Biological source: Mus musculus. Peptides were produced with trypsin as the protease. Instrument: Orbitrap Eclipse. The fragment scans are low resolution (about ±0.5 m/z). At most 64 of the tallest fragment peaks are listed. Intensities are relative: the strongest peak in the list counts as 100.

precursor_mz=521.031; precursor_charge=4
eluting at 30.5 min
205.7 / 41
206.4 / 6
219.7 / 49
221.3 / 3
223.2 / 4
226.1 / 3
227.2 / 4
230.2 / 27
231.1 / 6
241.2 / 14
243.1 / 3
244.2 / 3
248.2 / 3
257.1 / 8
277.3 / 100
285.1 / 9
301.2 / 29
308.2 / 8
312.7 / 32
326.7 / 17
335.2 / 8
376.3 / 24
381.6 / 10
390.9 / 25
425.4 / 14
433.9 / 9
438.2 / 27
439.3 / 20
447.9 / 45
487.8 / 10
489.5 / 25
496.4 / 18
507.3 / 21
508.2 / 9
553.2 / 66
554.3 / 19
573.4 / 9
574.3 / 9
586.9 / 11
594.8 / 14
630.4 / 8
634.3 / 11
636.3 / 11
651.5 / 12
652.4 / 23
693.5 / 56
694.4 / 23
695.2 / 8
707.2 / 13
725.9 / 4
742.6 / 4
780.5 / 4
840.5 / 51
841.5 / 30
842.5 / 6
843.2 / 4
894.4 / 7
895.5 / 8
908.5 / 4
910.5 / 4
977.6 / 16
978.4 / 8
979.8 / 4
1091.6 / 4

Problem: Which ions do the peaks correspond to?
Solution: 376.3: y_1 +K[TMT6plex], 507.3: y_2 +M, 636.3: y_3 +E, 693.5: y_4 +G, 840.5: y_5 +F, 977.6: y_6 +H, 651.5: y_9^2+ +NPL, 301.2: b_1 +[TMT6plex]-A, 438.2: b_2 +H, 219.7: b_2^2+, 277.3: b_3^2+ +D, 652.4: b_4 +V, 326.7: b_4^2+, 780.5: b_5 +Q, 894.4: b_6 +N, 447.9: b_6^2+, 496.4: b_7^2+ +P, 634.3: b_4-H2O, 553.2: b_3 or b_8^2+, 508.2: y_2 iso1, 694.4: y_4 iso1, 841.5: y_5 iso1, 978.4: y_6 iso1

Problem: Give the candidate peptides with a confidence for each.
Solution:
- [TMT6plex]-AHDVQNPLHFGEMK[TMT6plex]	0.99

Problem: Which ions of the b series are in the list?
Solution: b1, b2, b3, b4, b5, b6 and b7.

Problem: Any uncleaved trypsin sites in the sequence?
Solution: No, none.

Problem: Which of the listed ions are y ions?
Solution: y1, y2, y3, y4, y5, y6 and y9.